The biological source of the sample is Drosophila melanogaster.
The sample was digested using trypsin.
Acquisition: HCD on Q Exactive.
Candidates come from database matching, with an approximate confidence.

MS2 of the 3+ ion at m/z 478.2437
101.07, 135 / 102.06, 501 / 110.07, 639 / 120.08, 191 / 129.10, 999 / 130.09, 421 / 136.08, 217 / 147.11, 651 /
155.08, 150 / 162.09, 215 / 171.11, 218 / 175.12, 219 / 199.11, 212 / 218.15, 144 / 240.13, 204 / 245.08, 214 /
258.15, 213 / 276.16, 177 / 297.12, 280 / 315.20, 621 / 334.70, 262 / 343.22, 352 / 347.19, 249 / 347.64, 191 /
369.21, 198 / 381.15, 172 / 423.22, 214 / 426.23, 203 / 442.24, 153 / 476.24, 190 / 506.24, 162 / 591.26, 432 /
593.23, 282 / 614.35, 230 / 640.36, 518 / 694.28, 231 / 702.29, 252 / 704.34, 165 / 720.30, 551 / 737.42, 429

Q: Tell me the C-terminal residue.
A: Lysine, written K.

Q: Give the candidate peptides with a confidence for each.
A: KKLDEVEDEAEK
P(correct): 99%

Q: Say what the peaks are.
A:
| m/z | ion |
|---|---|
| 129.10 | b2(2+) |
| 147.11 | y1 |
| 720.30 | y6 |
| 102.06 | Imm-E |
| 591.26 | y5 |
| 130.09 | y1-NH3 |
| 702.29 | y6-H2O |
| 347.19 | y3 |
| 614.35 | b5 |
| 258.15 | y2-H2O |
| 476.24 | y4 |
| 276.16 | y2 |

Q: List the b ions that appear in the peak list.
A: b2 and b5.